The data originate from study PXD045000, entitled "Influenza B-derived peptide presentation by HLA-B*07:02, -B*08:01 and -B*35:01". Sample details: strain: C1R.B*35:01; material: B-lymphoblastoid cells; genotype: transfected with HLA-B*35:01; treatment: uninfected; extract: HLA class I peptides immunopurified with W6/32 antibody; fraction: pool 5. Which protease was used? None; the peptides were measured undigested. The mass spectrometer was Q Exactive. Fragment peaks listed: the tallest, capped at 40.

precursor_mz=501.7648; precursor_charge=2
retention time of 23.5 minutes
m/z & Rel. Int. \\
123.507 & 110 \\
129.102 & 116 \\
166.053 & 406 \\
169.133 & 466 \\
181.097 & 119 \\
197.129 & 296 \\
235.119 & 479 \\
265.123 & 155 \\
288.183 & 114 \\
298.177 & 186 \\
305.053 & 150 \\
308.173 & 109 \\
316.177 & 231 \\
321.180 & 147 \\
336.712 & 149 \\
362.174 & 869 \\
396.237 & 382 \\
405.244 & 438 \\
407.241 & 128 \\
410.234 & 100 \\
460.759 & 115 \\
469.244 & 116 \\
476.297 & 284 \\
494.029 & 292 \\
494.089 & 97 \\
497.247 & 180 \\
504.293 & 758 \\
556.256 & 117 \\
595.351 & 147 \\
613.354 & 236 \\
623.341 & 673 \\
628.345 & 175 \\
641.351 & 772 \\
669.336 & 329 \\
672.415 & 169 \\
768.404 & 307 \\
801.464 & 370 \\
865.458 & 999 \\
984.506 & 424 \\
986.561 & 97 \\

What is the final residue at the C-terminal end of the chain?
M = methionine.

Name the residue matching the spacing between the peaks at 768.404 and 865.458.
The spacing comes out at 97.054. That corresponds to proline (P), residue mass 97.053.

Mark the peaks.
865.458 [y8], 362.174 [y3], 641.351 [b6], 504.293 [b5], 623.341 [b6-H2O], 235.119 [b2], 169.133 [internal PV-CO], 166.053 [y1], 801.464 [y8-CH4SO], 669.336 [y6], 768.404 [y7], 197.129 [internal PV], 476.297 [a5], 613.354 [a6], 316.177 [b3-H2O], 298.177 [y3-CH4SO], 265.123 [y2], 321.180 [b6 2+], 407.241 [internal VLGH], 556.256 [y5], 308.173 [internal LGH], 410.234 [b8-H2O 2+]

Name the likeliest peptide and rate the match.
1) HPVLGHPVM(ox): 0.99

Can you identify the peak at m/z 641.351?
That's b6 at m/z 641.351, in other words the first 6 residues (HPVLGH), charge 1+.